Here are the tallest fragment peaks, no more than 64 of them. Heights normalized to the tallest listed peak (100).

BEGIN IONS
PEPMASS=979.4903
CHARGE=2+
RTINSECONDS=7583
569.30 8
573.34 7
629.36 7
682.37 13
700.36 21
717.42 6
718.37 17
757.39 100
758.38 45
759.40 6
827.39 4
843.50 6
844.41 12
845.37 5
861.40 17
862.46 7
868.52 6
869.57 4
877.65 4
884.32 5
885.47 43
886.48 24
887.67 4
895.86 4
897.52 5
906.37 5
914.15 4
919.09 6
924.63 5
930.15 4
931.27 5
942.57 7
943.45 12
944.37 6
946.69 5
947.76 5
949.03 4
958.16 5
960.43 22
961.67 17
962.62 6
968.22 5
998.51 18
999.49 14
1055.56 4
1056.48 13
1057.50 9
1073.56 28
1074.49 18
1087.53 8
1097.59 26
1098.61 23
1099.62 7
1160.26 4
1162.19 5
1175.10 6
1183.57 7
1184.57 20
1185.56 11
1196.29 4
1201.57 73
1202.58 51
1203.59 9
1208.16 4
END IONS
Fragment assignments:
573.34: y5
629.36: b6-H2O
757.39: y7
758.38: y7 isotope
844.41: b8-NH3
845.37: b8-NH3 isotope
861.40: b8
862.46: b8 isotope
885.47: y8
886.48: y8 isotope
943.45: b9-NH3
944.37: b9-NH3 isotope
960.43: b9
998.51: y9
999.49: y9 isotope
1055.56: b10-H2O
1056.48: b10-NH3
1057.50: b10-NH3 isotope
1073.56: b10
1074.49: b10 isotope
1097.59: y10
1098.61: y10 isotope
1183.57: b11-H2O
1184.57: b11-NH3
1185.56: b11-NH3 isotope
1201.57: b11
1202.58: b11 isotope
Match: LNSNAM(+15.99)DVVLQPSPALSW [high, 90%]
Precursor error: +2.3 ppm | Backbone bonds with an ion: 5 of 17 | Organism: Homo sapiens

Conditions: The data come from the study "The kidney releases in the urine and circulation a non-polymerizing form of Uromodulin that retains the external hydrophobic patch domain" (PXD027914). Origin (species): Homo sapiens. Conditions of this sample: method: Orbitrap Fusion Lumos, chymotrypsin digest, CID. Proteolysis was carried out with chymotrypsin. The technique used to fragment the peptides was CID. Low-resolution MS/MS; allow 0.5 m/z on fragment masses.